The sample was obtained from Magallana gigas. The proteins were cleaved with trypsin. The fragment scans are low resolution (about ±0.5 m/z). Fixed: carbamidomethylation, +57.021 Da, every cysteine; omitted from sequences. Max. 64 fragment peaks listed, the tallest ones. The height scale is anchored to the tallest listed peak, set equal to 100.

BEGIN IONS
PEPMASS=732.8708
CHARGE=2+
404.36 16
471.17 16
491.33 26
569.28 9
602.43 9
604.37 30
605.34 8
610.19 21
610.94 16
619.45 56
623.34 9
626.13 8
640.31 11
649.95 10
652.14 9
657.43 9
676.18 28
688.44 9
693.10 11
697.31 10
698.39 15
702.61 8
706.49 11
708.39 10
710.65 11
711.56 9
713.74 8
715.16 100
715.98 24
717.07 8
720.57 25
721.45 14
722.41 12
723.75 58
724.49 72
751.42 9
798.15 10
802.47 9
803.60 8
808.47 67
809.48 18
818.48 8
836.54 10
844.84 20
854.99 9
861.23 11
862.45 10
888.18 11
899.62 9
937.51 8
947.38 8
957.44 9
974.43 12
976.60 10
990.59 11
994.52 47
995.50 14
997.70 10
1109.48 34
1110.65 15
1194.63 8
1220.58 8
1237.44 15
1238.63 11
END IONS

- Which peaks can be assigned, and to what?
  404.36 y4 | 491.33 y5 | 604.37 y6 | 751.42 y7 | 808.47 y8 | 937.51 y9 | 994.52 y10 | 1109.48 y11 | 619.45 y12²⁺ | 471.17 b4 | 974.43 b9 | 1220.58 y12-NH3 | 640.31 b6-NH3 | 697.31 b7-NH3 | 957.44 b9-NH3 | 723.75 precursor-H2O²⁺ | 605.34 y6+i | 809.48 y8+i | 995.50 y10+i | 1110.65 y11+i

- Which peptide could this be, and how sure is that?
  1. LNQDGEGFLSSVAK (confidence 99%)

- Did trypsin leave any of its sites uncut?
  Zero.

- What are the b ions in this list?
  b4 and b9.

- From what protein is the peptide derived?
  FYVE-type domain-containing protein (A0A8W8KK63), residues 160 to 173 (shared; other genes: 1).

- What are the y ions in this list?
  y4, y5, y6, y7, y8, y9, y10, y11 and y12.